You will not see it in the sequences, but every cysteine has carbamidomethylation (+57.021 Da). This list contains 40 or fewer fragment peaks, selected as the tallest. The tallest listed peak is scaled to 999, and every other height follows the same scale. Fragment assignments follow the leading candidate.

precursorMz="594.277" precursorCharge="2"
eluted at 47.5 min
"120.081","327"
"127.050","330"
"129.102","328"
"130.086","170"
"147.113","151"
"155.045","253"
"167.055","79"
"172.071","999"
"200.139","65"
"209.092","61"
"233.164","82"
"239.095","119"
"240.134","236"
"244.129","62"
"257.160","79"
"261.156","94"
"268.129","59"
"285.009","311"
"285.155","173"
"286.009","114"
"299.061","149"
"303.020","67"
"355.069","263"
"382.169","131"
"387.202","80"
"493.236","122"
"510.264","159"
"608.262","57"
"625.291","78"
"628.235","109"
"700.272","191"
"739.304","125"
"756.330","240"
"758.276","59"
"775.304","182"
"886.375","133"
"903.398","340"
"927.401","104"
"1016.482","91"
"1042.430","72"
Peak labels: y1 +K at 147.113 | y2 +N at 261.156 | y5 +D[Cation:Na]IN at 625.291 | y6 +M at 756.330 | y7 +F at 903.398 | y8 +L at 1016.482 | b2 +GN at 172.071 | b3 +L at 285.155 | b6 +FMD[Cation:Na] at 700.272 | b8 +IN at 927.401 | y1-H2O at 129.102 | y1-NH3 at 130.086 | y2-NH3 at 244.129 | y5-NH3 at 608.262 | y6-NH3 at 739.304 | y7-NH3 at 886.375 | b2-NH3 at 155.045 | b3-NH3 at 268.129 | a3 at 257.160 | imm(F) at 120.081
Assignment: GNLFMDINNK + a sodium ion in place of a proton (+21.982 Da) (site open) (very likely)
Protein: Kininogen-1 (Kng1, O08677); Residues: 230-239; Organism: Mus musculus

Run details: Material from Mus musculus was analysed. Conditions of this sample: strain: CD1; material: plasma; extract: heparin-bound fraction; health: normal pancreas. The protease here was trypsin. Instrument = Q Exactive.